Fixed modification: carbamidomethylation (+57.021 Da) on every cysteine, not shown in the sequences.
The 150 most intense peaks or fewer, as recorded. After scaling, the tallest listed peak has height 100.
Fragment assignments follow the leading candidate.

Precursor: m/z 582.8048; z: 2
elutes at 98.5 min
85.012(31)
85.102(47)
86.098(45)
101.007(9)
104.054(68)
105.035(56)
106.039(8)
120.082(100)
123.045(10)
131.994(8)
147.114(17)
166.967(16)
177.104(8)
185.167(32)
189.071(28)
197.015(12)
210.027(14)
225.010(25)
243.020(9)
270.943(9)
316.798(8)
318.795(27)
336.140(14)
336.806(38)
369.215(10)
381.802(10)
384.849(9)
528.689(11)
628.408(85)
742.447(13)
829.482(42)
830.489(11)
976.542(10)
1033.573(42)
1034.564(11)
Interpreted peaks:
120.082	F immonium
628.408	y6
104.054	M immonium
86.098	L/I immonium
1033.573	y10
829.482	y8
189.071	b2
147.114	y1
336.140	b3
742.447	y7
830.489	y8+i
976.542	y9
369.215	PTLG internal
Rank 1: MGFSNPTLGIK (probable)
PTMs: none
Chemical formula: C52H85N13O15S
Theoretical neutral mass: 1163.6009 Da
Error: -5.0 ppm
Observed mass: 1163.595 Da

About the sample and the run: Species listed for the study: Leishmania tarentolae and Trypanosoma cruzi strain CL Brener. Cleavage enzyme: trypsin. Source instrument: Q Exactive.